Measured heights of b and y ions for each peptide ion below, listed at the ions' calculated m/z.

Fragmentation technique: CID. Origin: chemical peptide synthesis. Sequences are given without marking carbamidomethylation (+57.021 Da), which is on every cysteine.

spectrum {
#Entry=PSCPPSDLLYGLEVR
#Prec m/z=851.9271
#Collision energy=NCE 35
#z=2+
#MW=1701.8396
peak_mz	Intensity	Ion
274.187	41	y2
345.123	77	b3
403.230	50	y3
425.245	12	y7^2
442.175	53	b4
516.314	35	y4
539.228	22	b5
539.301	22	y9^2
573.336	115	y5
582.817	23	y10^2
626.260	37	b6
631.343	424	y11^2
679.869	999	y12^2
736.399	198	y6
741.287	190	b7
803.401	74	y14^2
854.371	18	b8
962.567	159	y8
967.455	71	b9
1077.594	44	y9
1130.519	87	b10
1164.626	48	y10
1187.540	28	b11
1261.679	85	y11
1300.624	37	b12
1358.731	496	y12
1429.667	152	b13
1518.762	7	y13
1528.735	39	b14
1605.794	10	y14
}

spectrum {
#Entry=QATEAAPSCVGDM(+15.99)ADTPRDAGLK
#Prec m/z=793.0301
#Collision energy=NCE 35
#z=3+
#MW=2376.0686
peak_mz	Intensity	Ion
252.145	2	y5^2
260.197	1	y2
301.151	13	b3
317.218	8	y3
330.195	1	y6^2
388.255	43	y4
429.246	64	y8^2
430.193	7	b4
486.759	8	y9^2
501.230	13	b5
503.282	6	y5
522.278	16	y10^2
572.267	37	b6
595.795	34	y11^2
659.383	10	y6
669.320	6	b7
681.820	31	y13^2
731.354	53	y14^2
756.352	38	b8
756.436	38	y7
811.369	14	y15^2
857.484	28	y8
903.411	999	y17^2
916.383	6	b9
938.930	290	y18^2
972.511	1	y9
974.449	200	y19^2
995.417	17	b19^2
1015.451	4	b10
1038.970	36	y20^2
1043.548	11	y10
1059.447	6	b21^2
1115.989	5	b22^2
1125.012	4	y22^2
1187.500	4	b12
1190.583	4	y11
1305.610	6	y12
1520.599	3	b15
1621.647	1	b16
1621.731	1	y15
}

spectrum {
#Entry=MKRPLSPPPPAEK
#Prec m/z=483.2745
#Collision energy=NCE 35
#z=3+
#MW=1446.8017
peak_mz	Intensity	Ion
130.575	1	b2^2
138.581	1	y2^2
147.113	32	y1
174.100	3	y3^2
208.626	5	b3^2
222.626	7	y4^2
257.152	8	b4^2
260.143	14	b2
271.153	29	y5^2
276.155	23	y2
313.694	27	b5^2
319.679	57	y6^2
347.193	15	y3
357.210	95	b6^2
368.205	999	y7^2
405.736	350	b7^2
411.721	69	y8^2
416.244	51	b3
444.245	59	y4
454.263	296	b8^2
468.263	145	y9^2
502.789	31	b9^2
513.297	43	b4
516.790	24	y10^2
541.298	240	y5
551.315	22	b10^2
586.834	57	b11^2
594.840	280	y11^2
626.381	63	b5
638.351	423	y6
651.355	185	b12^2
658.888	225	y12^2
713.413	208	b6
735.404	154	y7
810.465	18	b7
822.436	22	y8
907.518	2	b8
1004.571	2	b9
1032.572	2	y10
}

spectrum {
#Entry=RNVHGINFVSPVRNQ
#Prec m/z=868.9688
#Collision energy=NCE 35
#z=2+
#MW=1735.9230
peak_mz	Intensity	Ion
261.119	3	y2
271.151	16	b2
370.220	55	b3
396.217	25	b7^2
400.225	54	y7^2
417.220	33	y3
469.751	59	b8^2
507.279	131	b4
516.289	13	y4
519.286	32	b9^2
562.802	34	b10^2
564.300	88	b5
587.322	3	y10^2
611.328	37	b11^2
613.342	175	y5
660.862	83	b12^2
677.384	111	b6
684.363	65	y12^2
700.374	219	y6
733.897	18	y13^2
738.913	678	b13^2
790.918	51	y14^2
791.427	175	b7
795.934	999	b14^2
799.442	104	y7
938.495	121	b8
946.510	129	y8
1037.564	409	b9
1060.553	190	y9
1124.596	250	b10
1173.637	70	y10
1221.649	19	b11
1230.659	251	y11
1320.717	106	b12
1367.718	142	y12
1466.786	146	y13
1476.818	13	b13
1580.829	148	y14
1590.861	4	b14
}

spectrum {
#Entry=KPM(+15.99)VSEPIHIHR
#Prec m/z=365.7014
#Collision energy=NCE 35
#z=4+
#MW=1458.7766
peak_mz	Intensity	Ion
142.425	1	y3^3
156.593	3	y2^2
175.119	25	y1
187.099	12	b3^2
188.112	1	y4^3
213.135	26	y3^2
225.806	11	y5^3
226.155	243	b2
236.633	12	b4^2
258.157	220	y6^3
280.149	144	b5^2
281.664	23	y4^2
301.172	18	y7^3
312.178	26	y2
330.182	41	y8^3
338.206	33	y5^2
344.670	128	b6^2
345.848	49	b9^3
373.190	32	b3
383.543	5	b10^3
386.732	786	y6^2
393.197	6	b7^2
412.217	999	y10^3
425.262	24	y3
429.229	28	b11^3
444.568	53	y11^3
449.739	10	b8^2
451.254	272	y7^2
472.259	106	b4
494.770	241	y8^2
518.268	7	b9^2
544.304	15	y9^2
559.291	36	b5
562.321	10	y4
643.340	1	b11^2
666.348	1	y11^2
675.405	1	y5
688.333	29	b6
772.458	1	y6
785.386	1	b7
}

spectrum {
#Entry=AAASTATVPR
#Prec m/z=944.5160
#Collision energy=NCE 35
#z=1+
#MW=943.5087
peak_mz	Intensity	Ion
272.172	774	y2
301.151	17	b4
371.240	631	y3
402.198	158	b5
472.288	375	y4
473.235	46	b6
543.325	999	y5
574.283	394	b7
644.373	725	y6
673.352	386	b8
731.405	256	y7
770.404	58	b9
802.442	564	y8
873.479	235	y9
}

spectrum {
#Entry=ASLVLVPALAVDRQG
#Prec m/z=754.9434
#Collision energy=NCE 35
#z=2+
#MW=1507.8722
peak_mz	Intensity	Ion
272.160	9	b3
360.199	13	y3
371.229	41	b4
415.230	1	y8^2
463.756	9	y9^2
475.226	35	y4
484.313	115	b5
513.291	8	y10^2
569.833	4	y11^2
574.294	49	y5
583.381	330	b6
619.367	18	y12^2
645.331	73	y6
653.398	14	b13^2
675.909	16	y13^2
680.434	22	b7
717.427	69	b14^2
758.416	1	y7
829.453	11	y8
864.555	43	b9
926.505	999	y9
935.592	43	b10
1025.574	176	y10
1034.661	20	b11
1138.658	100	y11
1149.688	10	b12
1237.726	9	y12
1305.789	39	b13
}

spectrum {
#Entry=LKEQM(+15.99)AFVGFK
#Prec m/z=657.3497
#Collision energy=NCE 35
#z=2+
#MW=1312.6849
peak_mz	Intensity	Ion
242.186	136	b2
294.181	60	y2
299.173	1	y5^2
323.665	4	b5^2
351.203	289	y3
359.184	2	b6^2
371.229	137	b3
408.210	5	y7^2
432.718	5	b7^2
450.271	162	y4
472.239	12	y8^2
482.252	33	b8^2
499.287	19	b4
510.763	14	b9^2
536.760	13	y9^2
584.297	19	b10^2
597.340	125	y5
600.808	543	y10^2
646.323	39	b5
668.377	155	y6
717.360	42	b6
815.412	189	y7
864.428	92	b7
943.471	310	y8
963.497	260	b8
1020.518	95	b9
1072.513	999	y9
1167.587	159	b10
1200.608	6	y10
}